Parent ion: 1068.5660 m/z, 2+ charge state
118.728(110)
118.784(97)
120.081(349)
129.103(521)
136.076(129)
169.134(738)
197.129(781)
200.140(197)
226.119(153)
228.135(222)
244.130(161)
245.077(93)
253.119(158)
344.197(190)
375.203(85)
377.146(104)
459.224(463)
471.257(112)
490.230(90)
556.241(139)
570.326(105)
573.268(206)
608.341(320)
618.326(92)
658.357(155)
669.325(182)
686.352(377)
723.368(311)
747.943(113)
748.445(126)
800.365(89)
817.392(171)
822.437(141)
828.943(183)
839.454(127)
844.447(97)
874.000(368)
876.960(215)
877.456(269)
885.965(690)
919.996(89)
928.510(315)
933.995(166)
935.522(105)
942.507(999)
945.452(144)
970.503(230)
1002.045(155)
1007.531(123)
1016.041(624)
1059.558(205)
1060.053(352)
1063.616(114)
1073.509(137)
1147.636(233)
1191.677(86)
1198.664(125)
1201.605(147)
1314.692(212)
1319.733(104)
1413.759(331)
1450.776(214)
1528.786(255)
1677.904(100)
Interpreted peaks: 253.119 (y2), 608.341 (y5), 723.368 (y6), 822.437 (y7), 935.522 (y8), 1063.616 (y9), 1191.677 (y10), 1319.733 (y11), 1450.776 (y12), 1677.904 (y14), 839.454 (y14(2+)), 970.503 (y16(2+)), 197.129 (b2), 344.197 (b3), 459.224 (b4), 573.268 (b5), 686.352 (b6), 817.392 (b7), 945.452 (b8), 1073.509 (b9), 1201.605 (b10), 1314.692 (b11), 1413.759 (b12), 1528.786 (b13), 828.943 (b14(2+)), 885.965 (b15(2+)), 942.507 (b16(2+)), 1016.041 (b17(2+)), 556.241 (b5-NH3), 669.325 (b6-NH3), 800.365 (b7-NH3), 876.960 (b15-H2O(2+)), 877.456 (b15-NH3(2+)), 933.995 (b16-NH3(2+)), 1007.531 (b17-NH3(2+)), 169.134 (a2), 658.357 (a6), 1059.558 (parent-H2O(2+)), 1060.053 (parent-NH3(2+)), 200.140 (internal-NL-CO), 228.135 (internal-NL), 244.130 (internal-DK), 375.203 (internal-NIF), 377.146 (internal-FDN), 471.257 (internal-DKNI), 490.230 (internal-FDNL), 120.081 (imm F)
Candidate: PVFDNLMQQKLVDKNIFS (0.99)
Modified residues: none; Molecular formula: C97H154N24O28S; Calculated monoisotopic mass: 2135.1085 Da; Mass error: +4.2 ppm; Matched intensity: 80%; Bond coverage: 16 of 17; Precursor neutral mass: 2135.117 Da; Residues the ladder does not order: P1-V2

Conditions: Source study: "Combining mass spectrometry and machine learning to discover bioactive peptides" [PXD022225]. organism=Mus musculus. Sample conditions: material: brain; strain: C57BL/KS; genotype: Lepr db/+; health: lean control; time: age 15 weeks. These are peptides measured without any protease digest. MS2 fragmentation method: HCD.